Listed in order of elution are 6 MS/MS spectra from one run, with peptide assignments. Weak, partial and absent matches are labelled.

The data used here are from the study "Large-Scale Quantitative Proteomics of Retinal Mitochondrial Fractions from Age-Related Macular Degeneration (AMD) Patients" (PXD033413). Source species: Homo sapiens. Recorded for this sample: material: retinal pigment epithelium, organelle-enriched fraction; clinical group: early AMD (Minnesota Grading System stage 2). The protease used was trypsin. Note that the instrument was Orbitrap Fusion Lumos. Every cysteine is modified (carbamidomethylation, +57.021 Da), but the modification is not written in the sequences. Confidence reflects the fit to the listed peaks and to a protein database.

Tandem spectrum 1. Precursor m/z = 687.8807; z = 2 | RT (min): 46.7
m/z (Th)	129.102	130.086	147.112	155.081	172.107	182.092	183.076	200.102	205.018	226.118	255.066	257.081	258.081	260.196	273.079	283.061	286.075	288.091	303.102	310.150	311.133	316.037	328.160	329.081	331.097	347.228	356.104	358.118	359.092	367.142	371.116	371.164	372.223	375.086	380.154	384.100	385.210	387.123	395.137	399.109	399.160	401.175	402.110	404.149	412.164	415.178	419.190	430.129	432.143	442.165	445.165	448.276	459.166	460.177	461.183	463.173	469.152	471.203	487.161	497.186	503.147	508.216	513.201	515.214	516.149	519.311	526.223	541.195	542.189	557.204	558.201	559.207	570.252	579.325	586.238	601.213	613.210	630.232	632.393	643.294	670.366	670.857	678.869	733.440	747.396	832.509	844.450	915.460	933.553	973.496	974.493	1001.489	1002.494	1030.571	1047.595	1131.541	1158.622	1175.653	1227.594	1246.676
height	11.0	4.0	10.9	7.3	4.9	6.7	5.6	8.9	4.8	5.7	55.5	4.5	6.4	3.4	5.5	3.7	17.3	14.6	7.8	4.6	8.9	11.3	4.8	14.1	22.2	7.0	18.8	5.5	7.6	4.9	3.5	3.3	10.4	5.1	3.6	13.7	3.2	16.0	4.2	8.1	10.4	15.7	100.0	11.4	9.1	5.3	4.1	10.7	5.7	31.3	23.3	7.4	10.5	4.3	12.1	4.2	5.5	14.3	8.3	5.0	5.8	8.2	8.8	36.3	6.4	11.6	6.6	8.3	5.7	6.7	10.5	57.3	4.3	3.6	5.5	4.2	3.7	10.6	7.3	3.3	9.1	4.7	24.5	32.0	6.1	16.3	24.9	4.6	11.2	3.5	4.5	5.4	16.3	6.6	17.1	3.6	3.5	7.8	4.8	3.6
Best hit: QAQNTVTLATSIK [near certain, 99%]
Modifications: none
Measured neutral mass: 1373.747 Da
Fragment annotation: 129.102 -> y1-H2O, 130.086 -> y1-NH3, 147.112 -> y1, 172.107 -> a2, 182.092 -> b2-H2O, 183.076 -> b2-NH3, 200.102 -> b2, 260.196 -> y2, 310.150 -> b3-H2O, 311.133 -> b3-NH3, 328.160 -> b3, 347.228 -> y3, 448.276 -> y4, 519.311 -> y5, 526.223 -> b5-NH3, 579.325 -> y11-H2O^2+, 632.393 -> y6, 678.869 -> precursor-H2O^2+, 733.440 -> y7, 832.509 -> y8, 933.553 -> y9, 1030.571 -> y10-NH3, 1047.595 -> y10, 1158.622 -> y11-NH3, 1175.653 -> y11

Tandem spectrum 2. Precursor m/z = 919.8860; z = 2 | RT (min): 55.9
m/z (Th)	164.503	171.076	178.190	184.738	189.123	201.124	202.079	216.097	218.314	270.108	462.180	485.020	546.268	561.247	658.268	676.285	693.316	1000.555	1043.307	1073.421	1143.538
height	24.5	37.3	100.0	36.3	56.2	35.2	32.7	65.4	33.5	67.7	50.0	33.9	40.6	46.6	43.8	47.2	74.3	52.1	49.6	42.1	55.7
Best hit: TSASDVDADNNCLGTEVA [toss-up, 60%]; other [toss-up, 40%]
Measured neutral mass: 1837.757 Da
Fragment annotation: 171.076 -> b2-H2O, 189.123 -> y2, 462.180 -> b5, 561.247 -> b6, 658.268 -> b7-H2O, 676.285 -> b7, 1073.421 -> b11-NH3

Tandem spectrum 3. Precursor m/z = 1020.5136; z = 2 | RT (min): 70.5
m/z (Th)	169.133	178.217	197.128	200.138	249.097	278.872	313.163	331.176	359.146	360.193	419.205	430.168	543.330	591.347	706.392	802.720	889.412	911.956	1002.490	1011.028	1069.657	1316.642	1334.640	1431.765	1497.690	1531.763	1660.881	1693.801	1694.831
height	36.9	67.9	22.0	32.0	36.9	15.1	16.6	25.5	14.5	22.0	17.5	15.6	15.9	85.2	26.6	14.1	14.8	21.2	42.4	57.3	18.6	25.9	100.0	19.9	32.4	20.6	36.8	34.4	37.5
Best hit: FAKPVYPGQTLQTEM(+15.99)WK [very likely, 90%]
Modifications: oxidation on M15
Measured neutral mass: 2039.013 Da
Fragment annotation: 360.193 -> internal PVY, 543.330 -> b5, 706.392 -> b6, 1316.642 -> y11-H2O, 1334.640 -> y11, 1431.765 -> b13, 1497.690 -> y12

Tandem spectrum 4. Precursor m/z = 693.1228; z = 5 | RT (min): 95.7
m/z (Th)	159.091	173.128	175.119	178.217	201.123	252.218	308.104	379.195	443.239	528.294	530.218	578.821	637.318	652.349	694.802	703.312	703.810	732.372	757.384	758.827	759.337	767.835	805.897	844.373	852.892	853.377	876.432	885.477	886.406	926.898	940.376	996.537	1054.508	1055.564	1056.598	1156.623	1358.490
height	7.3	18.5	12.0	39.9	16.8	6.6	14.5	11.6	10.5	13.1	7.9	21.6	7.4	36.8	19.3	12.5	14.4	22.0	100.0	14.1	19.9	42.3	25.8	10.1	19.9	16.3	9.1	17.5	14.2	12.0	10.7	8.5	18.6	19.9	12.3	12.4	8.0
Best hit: EGSTHNWQHITDQIGM(+15.99)FCFTGLKPEQVER [very likely, 90%]
Modifications: oxidation on M16
Measured neutral mass: 3460.578 Da
Fragment annotation: 159.091 -> Imm-W, 175.119 -> y1, 308.104 -> internal FC, 379.195 -> y6^2+, 443.239 -> y7^2+, 528.294 -> y9^2+, 530.218 -> b9-H2O^2+, 578.821 -> y10^2+, 652.349 -> y11^2+, 694.802 -> b12-H2O^2+, 703.810 -> b12^2+, 732.372 -> y12^2+, 757.384 -> y6, 758.827 -> b13-H2O^2+, 759.337 -> b13-NH3^2+, 767.835 -> b13^2+, 805.897 -> y13^2+, 844.373 -> b15-NH3^2+, 852.892 -> b15^2+, 885.477 -> y7, 940.376 -> b8, 1055.564 -> y9, 1156.623 -> y10

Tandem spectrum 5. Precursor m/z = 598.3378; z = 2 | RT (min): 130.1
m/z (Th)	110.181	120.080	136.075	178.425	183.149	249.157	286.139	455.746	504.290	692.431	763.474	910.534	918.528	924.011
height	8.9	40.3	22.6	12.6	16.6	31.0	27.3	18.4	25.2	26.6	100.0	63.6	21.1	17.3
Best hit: GDLFAATFLIK [very likely, 90%]
Modifications: none
Measured neutral mass: 1194.661 Da
Fragment annotation: 120.080 -> Imm-F, 286.139 -> b3, 692.431 -> y6, 763.474 -> y7, 910.534 -> y8

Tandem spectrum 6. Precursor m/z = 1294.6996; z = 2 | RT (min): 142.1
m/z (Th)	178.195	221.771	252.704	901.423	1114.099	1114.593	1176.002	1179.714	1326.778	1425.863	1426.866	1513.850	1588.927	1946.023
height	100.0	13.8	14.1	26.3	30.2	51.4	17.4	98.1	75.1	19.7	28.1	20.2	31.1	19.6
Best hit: TFIPGQGNNAYVFPGVALGVIAGGIR [toss-up, 60%]; other [toss-up, 40%]
Measured neutral mass: 2587.385 Da
Fragment annotation: 1114.099 -> y23^2+, 1114.593 -> y23^2+ isotope, 1179.714 -> y13, 1326.778 -> y14, 1425.863 -> y15, 1426.866 -> y15 isotope, 1588.927 -> y16